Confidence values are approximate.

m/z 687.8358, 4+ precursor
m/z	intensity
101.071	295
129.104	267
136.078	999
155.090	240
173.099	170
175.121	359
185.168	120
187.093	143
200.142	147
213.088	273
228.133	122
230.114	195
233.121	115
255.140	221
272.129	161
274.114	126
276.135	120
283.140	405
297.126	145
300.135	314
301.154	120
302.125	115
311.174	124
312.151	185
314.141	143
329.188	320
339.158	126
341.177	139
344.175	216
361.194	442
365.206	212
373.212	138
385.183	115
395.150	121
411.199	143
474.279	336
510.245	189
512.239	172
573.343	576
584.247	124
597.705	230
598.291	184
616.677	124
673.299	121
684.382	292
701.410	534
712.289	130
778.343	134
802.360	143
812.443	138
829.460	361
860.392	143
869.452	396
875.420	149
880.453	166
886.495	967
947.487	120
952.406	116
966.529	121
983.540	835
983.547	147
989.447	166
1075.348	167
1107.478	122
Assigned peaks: 101.071: Imm-Q; 136.078: Imm-Y; 175.121: y(1); 200.142: b(2); 213.088: internal PD; 228.133: internal QV; 283.140: internal PGQ; 300.135: b(6)-NH3²⁺; 311.174: b(3)-H2O; 312.151: b(3)-NH3; 329.188: b(3); 344.175: y(2)-NH3; 361.194: y(2); 411.199: internal PGQQ; 474.279: y(3); 512.239: b(5)-NH3; 573.343: y(4); 598.291: b(6)-H2O; 684.382: y(5)-NH3; 701.410: y(5); 812.443: y(6)-NH3; 829.460: y(6); 869.452: y(7)-NH3; 880.453: y(15)²⁺; 886.495: y(7); 966.529: y(8)-NH3; 983.540: y(8); 989.447: b(10)
Candidates:
1. KAEAESNASTKGESPDYPGQQVIWR (prob. 0.90)
Mods: none
Calculated monoisotopic mass: 2747.3151 Da
Bonds covered: 11 of 24
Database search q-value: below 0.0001
Protein's organism: Corynebacterium glutamicum
Stretches of unproven order: K1-A2, A4-T10, K11-Y17

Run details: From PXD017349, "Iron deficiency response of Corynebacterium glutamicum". Sample origin: Corynebacterium glutamicum ATCC 13032. The digesting enzyme was trypsin. These spectra were measured on TripleTOF 6600.